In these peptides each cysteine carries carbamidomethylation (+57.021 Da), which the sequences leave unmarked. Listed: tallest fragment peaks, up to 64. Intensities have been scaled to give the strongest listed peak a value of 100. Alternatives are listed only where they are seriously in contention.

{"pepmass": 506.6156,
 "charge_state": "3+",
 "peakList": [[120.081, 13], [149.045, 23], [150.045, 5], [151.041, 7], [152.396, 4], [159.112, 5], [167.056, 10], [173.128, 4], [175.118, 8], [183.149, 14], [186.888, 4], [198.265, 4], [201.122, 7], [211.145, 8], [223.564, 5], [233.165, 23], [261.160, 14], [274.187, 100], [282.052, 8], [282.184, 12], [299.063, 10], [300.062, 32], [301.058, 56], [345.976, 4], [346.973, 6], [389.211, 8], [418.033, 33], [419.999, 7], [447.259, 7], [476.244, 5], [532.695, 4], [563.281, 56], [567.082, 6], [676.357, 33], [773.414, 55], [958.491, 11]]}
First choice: VSIFINAPLSSDVR
Estimated probability: 99%
Mods: none; Chemical formula: C68H112N18O21; Theoretical neutral mass: 1516.8249 Da; Precursor mass error: +0.0 ppm; Share of listed intensity explained: 63%; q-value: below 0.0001; Protein: SnoaL-like domain-containing protein (NVIE_013000, A0A060HJT8); Protein's organism: Nitrososphaera viennensis; Observed mass: 1516.825 Da
Fragment matches:
* 175.12 = y1
* 274.19 = y2
* 389.21 = y3
* 476.24 = y4
* 563.28 = y5
* 676.36 = y6
* 773.41 = y7
* 958.49 = y9
* 447.26 = b4
* 282.18 = b3-H2O
* 159.11 = a2
* 173.13 = internal SI-CO
* 183.15 = internal PL-CO
* 201.12 = internal SI
* 211.15 = internal PL
* 233.17 = internal IF-CO
* 261.16 = internal IF
* 120.08 = F immonium

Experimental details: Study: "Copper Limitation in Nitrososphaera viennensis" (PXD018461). Sample species: Nitrososphaera viennensis EN76. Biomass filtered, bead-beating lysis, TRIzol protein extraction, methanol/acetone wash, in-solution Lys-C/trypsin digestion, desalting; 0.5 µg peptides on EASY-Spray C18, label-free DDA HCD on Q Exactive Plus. Sample conditions: strain: EN76; material: cells; treatment: copper limitation (TETA chelator); time: 13 days; extract: TRIzol protein extract. Proteins were subjected to digestion with trypsin. Instrument used: Q Exactive Plus. Note that fragments of known charge are reported as if singly charged.